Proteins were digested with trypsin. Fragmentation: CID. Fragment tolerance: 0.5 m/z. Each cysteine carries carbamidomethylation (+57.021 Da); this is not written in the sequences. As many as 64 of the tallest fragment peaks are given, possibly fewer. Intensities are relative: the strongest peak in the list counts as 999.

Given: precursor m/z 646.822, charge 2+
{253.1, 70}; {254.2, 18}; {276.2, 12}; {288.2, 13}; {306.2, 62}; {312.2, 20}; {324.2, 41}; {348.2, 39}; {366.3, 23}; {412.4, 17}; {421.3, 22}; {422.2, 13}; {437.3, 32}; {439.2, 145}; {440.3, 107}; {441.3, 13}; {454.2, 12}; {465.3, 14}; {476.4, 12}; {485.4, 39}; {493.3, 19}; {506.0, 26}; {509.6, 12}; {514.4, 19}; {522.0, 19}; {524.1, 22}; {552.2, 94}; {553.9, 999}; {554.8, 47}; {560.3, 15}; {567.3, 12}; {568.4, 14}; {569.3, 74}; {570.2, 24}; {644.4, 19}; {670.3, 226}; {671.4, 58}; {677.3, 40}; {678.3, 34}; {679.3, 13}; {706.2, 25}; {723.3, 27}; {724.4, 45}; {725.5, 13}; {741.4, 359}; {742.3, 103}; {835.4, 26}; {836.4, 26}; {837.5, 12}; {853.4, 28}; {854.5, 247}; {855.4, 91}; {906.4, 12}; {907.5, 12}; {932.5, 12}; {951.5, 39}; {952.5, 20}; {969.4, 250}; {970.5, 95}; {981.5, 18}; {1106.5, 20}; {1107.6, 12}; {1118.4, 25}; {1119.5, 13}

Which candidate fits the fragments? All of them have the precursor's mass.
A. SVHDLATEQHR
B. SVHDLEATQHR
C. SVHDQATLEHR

Candidate A. For the b and y ions, the match counts are 18 for A, 16 for B and 12 for C.

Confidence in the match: 99%
Identified fragments: b3-H2O = 306.2 | y2 = 312.2 | b3 = 324.2 | b4-H2O = 421.3 | b4 = 439.2 | y3 = 440.3 | y3 iso1 = 441.3 | y8^2 = 485.4 | b5 = 552.2 | y9^2 = 553.9 | y4 = 569.3 | y4 iso1 = 570.2 | y5 = 670.3 | y5 iso1 = 671.4 | y6-H2O = 723.3 | b7 = 724.4 | b7 iso1 = 725.5 | y6 = 741.4 | y6 iso1 = 742.3 | b8-H2O = 835.4 | b8 = 853.4 | y7 = 854.5 | y7 iso1 = 855.4 | y8-H2O = 951.5 | y8 = 969.4 | y8 iso1 = 970.5 | b9 = 981.5 | y9 = 1106.5 | y9 iso1 = 1107.6 | b10 = 1118.4 | b10 iso1 = 1119.5